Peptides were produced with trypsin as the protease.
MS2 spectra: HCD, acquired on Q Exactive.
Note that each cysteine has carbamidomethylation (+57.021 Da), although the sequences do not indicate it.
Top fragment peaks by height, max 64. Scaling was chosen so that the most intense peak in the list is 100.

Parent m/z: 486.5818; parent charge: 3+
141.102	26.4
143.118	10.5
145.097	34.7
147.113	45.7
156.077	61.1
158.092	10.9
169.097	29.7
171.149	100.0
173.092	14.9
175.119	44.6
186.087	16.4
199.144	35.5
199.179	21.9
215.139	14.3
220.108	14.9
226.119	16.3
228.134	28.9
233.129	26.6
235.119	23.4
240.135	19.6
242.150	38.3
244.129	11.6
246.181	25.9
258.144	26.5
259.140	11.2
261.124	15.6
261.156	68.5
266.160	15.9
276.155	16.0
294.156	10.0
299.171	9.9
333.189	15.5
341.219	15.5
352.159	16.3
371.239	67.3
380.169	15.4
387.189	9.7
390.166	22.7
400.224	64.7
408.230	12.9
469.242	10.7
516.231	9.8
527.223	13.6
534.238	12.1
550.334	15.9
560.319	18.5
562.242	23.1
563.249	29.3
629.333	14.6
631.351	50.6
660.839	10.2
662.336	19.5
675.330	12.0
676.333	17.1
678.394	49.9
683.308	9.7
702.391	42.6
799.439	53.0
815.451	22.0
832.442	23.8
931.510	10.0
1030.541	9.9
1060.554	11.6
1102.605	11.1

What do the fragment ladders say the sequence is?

Precursor neutral mass is 1456.724 Da (m/z 486.5818, charge state 3+).

We read the y series from the C-terminus, starting from water plus a proton (19.018):
y1 147.113: +128.095 = K
y2 276.155: +129.042 = E
y4 534.238: +258.083 = maybe E + E
y5 662.336: +128.098 = K
y7 832.442: +170.106 = a gap that fits A + V, or G + L/I (order open)
y8 931.510: +99.068 = V
y9 1060.554: +129.044 = E
MH+ - last y ion: 397.18 = residues not identified by this step

b ladder, starting at 1.007 for a proton, read from the N-terminus:
b2 235.119: +234.112 = a gap that fits A + Y, or F + S, or H + P (order open)
b4 527.223: +292.104 = a gap that fits E + Y (order open)
b? 683.308: +156.085 = a gap that fits R, or G + V (order open)

b 235.119 plus y 1060.554 differs from the neutral mass plus two protons by 163.07 = Y
b 683.308 plus y 832.442 differs from the neutral mass plus two protons by 57.01 = G
b 683.308 plus y 662.336 differs from the neutral mass plus two protons by 113.09 = L/I

The steps fix [gap 234.112]YEVGLK[gap 258.083]EK, where a mass stands for residues that they leave open. L stands for leucine or isoleucine, which have the same mass.

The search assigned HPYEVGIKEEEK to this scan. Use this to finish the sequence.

HP weighs 234.112, for the gap of 234.112.
EE weighs 258.085, for the gap of 258.083.
Peptide mass: 1456.720 Da (calculated).

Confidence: 99%
Fragment matches:
147.113  y1
276.155  y2
534.238  y4
662.336  y5
832.442  y7
931.510  y8
1060.554  y9
660.839  y11++
235.119  b2
527.223  b4
683.308  b6
258.144  y2-H2O
387.189  y3-H2O
516.231  y4-H2O
380.169  b3-H2O